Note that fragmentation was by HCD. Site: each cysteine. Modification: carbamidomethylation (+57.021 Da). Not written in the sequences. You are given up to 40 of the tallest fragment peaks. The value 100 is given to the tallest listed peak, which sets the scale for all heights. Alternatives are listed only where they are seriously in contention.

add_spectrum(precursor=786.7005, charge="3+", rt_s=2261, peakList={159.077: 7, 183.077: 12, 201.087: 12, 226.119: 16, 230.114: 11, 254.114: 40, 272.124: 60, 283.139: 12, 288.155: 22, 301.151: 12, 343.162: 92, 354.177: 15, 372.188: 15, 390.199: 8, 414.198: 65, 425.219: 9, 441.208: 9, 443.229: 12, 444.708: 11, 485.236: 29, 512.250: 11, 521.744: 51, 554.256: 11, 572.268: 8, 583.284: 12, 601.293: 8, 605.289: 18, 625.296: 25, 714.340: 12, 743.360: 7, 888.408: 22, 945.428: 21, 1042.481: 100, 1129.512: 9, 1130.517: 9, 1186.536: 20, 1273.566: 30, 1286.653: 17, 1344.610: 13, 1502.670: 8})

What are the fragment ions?
int(SA) 159.077
b2-H2O 183.077
b2 201.087
int(SAA) 230.114
b3-H2O 254.114
b3 272.124
int(SAAA) 301.151
b4 343.162
y4-H2O 372.188
y4 390.199
b5 414.198
y5-H2O 443.229
y10^2+ 444.708
b6 485.236
y12^2+ 521.744
b7-H2O 554.256
b7 572.268
y7 605.289
b8-H2O 625.296
b9 714.340
y10 888.408
y11 945.428
y12 1042.481
y13 1129.512
y13 iso1 1130.517
y14 1186.536
y15 1273.566
y16 1344.610
y18 1502.670

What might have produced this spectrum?
(+42.01)-ASAAAASAAAASAASGSPGPGEGSAGGEK
Certainty: almost certain

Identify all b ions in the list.
b2, b3, b4, b5, b6, b7 and b9.

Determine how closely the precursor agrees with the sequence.
With a calculated m/z of 786.6983, the error comes to +2.8 ppm.

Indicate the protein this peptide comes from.
Transcription intermediary factor 1-beta (TRIM28, Q13263), residues 3 to 31.